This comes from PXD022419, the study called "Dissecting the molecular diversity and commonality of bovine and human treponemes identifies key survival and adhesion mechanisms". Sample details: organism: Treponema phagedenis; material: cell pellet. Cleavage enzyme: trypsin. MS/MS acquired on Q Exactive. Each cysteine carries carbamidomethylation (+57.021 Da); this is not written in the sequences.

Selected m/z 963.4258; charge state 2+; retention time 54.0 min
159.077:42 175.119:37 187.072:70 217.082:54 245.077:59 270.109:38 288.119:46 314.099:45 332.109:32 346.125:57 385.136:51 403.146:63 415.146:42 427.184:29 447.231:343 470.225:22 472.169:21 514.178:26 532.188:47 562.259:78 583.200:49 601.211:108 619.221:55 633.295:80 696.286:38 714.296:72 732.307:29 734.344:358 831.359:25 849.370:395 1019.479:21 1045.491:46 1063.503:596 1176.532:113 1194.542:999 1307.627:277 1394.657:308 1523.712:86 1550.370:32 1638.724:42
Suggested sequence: DATDESIMTLDTADSANR - confident
Mods: none
Theoretical neutral mass: 1924.8320 Da
Precursor error: +2.6 ppm
Explained intensity: 95%
From protein: Flagellin (flaB, A0A0B7GSK7)
Location: 181-198
Neutral mass: 1924.837 Da
Order not shown by the fragments: D1-A2, T9-L10, S15-N17
Assigned peaks: 175.119 [y1 +R] | 447.231 [y4 +SAN] | 562.259 [y5 +D] | 633.295 [y6 +A] | 734.344 [y7 +T] | 849.370 [y8 +D] | 1063.503 [y10 +TL] | 1194.542 [y11 +M] | 1307.627 [y12 +I] | 1394.657 [y13 +S] | 1523.712 [y14 +E] | 1638.724 [y15 +D] | 187.072 [b2 +DA] | 288.119 [b3 +T] | 403.146 [b4 +D] | 532.188 [b5 +E] | 619.221 [b6 +S] | 732.307 [b7 +I] | 831.359 [y8-H2O] | 1045.491 [y10-H2O] | 1176.532 [y11-H2O] | 270.109 [b3-H2O] | 385.136 [b4-H2O] | 514.178 [b5-H2O] | 601.211 [b6-H2O] | 714.296 [b7-H2O] | 159.077 [a2] | 217.082 [internal-TD] | 245.077 [internal-DE] | 314.099 [internal-DES-H2O] | 332.109 [internal-DES] | 346.125 [internal-TDE]